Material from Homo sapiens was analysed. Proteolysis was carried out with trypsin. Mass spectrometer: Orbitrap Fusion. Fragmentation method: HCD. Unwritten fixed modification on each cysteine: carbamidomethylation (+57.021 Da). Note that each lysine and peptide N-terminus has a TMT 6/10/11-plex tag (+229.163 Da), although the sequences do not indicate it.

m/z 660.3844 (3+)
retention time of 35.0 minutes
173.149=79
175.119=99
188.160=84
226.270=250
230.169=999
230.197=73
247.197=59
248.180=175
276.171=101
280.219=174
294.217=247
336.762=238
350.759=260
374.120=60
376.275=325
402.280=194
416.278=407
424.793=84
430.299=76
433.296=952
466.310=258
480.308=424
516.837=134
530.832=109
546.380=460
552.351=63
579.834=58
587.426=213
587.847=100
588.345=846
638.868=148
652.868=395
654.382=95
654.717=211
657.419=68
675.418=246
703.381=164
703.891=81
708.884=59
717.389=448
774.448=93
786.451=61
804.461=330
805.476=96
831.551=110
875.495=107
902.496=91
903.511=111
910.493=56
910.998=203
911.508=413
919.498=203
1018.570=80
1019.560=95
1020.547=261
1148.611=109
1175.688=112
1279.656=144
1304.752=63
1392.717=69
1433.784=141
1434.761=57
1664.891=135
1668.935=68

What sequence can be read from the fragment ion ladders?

The neutral mass calculated from the precursor m/z 660.3844 and charge 3+ is 1978.131 Da.

y series, read from the C-terminus, starting from water plus a proton (19.018):
y1 376.275: +357.257 = K(+229.16)
y2 433.296: +57.021 = G
y3 546.380: +113.084 = L/I
y4 675.418: +129.038 = E
y5 804.461: +129.043 = E
y6 919.498: +115.037 = D
y7 1020.547: +101.049 = T
y8 1148.611: +128.064 = Q
y10 1392.717: +244.106 = a gap consistent with F + P, or L/I + M, or M(+15.99) + P
From the last y ion to the whole peptide (MH+): 586.42 = K(+229.16) with the terminal +229.16

b ions in order from the N-terminus, measured from a proton (1.007):
b1 587.426: +586.419 = K(+229.16) with the terminal +229.16
b3 831.551: +244.125 = a gap consistent with F + P, or L/I + M
b 1175.688: +344.137 = a stretch that the mass alone does not identify
b 1433.784: +258.096 = a mass that would fit E + E
(MH+ - H2O) less the final b ion: 527.34 = a stretch that the mass alone does not identify

Sequence with mass gaps: K[gap 244.125]QTDEELGK. Read L as L or I.

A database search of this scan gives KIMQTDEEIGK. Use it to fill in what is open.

244.125 Da is IM, whose residues add up to 244.125.
Whole peptide: calculated 1978.138 Da, measured 1978.131.

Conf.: secure
Assigned peaks: tag ion 230.17 | b(1)++ 294.22 | b(2)++ 350.76 | internal-DEE 374.12 | y(1) 376.28 | b(3)++ 416.28 | y(2) 433.30 | b(4)++ 480.31 | b(5)++ 530.83 | y(3) 546.38 | b(6)-NH3++ 579.83 | b(1) 587.43 | b(6)++ 588.35 | b(7)++ 652.87 | parent-H2O+++ 654.38 | parent-NH3+++ 654.72 | y(4)-H2O 657.42 | y(4) 675.42 | b(8)++ 717.39 | y(5)-H2O 786.45 | y(5) 804.46 | b(3) 831.55 | y(6) 919.50 | y(7) 1020.55 | y(8) 1148.61 | b(6) 1175.69 | y(10) 1392.72 | b(8) 1433.78